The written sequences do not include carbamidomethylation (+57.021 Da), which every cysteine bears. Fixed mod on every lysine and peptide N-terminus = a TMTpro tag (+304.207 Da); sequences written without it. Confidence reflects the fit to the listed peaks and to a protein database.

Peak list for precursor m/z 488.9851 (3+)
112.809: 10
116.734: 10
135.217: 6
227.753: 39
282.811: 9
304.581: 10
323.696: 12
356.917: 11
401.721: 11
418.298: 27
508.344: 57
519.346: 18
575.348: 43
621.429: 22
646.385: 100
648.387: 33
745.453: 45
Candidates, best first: {"AGAAAVVLGK": "99%"}
Modified residues: only the fixed ones; Molecular formula: C54[13C]14H119N13[15N]4O17; Calculated mass: 1463.9321 Da; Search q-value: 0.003; Taxon: Homo sapiens
Marked peaks: {"508.344": "y2+", "575.348": "b4+", "621.429": "y3+", "646.385": "b5+", "745.453": "b6+"}

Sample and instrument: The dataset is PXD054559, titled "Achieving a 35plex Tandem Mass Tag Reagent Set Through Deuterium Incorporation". The biological material was derived from Homo sapiens. The proteins underwent trypsin digestion. Which fragmentation method? HCD.